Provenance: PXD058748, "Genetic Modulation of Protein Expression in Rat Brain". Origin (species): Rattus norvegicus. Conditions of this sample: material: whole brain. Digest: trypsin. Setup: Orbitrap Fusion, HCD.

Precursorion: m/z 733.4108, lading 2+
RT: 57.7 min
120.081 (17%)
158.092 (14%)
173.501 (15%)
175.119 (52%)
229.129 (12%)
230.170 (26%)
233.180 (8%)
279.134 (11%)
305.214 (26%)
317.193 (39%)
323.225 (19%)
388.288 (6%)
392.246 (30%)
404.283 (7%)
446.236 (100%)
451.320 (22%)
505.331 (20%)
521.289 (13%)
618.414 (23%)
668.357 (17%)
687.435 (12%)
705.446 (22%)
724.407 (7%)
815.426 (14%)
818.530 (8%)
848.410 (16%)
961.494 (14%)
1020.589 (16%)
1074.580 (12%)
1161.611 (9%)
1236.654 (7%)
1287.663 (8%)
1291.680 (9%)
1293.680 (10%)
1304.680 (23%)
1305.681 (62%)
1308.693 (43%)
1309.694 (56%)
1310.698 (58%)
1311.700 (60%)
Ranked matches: {"[+304.2071]-SILSISDEAAR": 0.99}
Share of listed intensity explained: 45% | Order not fixed by the main ion series: S6-D7
Interpreted peaks: {"446.236": "y4", "175.119": "y1", "317.193": "y3", "392.246": "b1", "305.214": "cleaved tag", "618.414": "b3", "705.446": "b4", "505.331": "b2", "1020.589": "b7", "848.410": "y8", "158.092": "y1-NH3", "961.494": "y9", "1074.580": "y10", "229.129": "y2-NH3", "687.435": "b4-H2O", "818.530": "b5", "724.407": "p-H2O 2+"}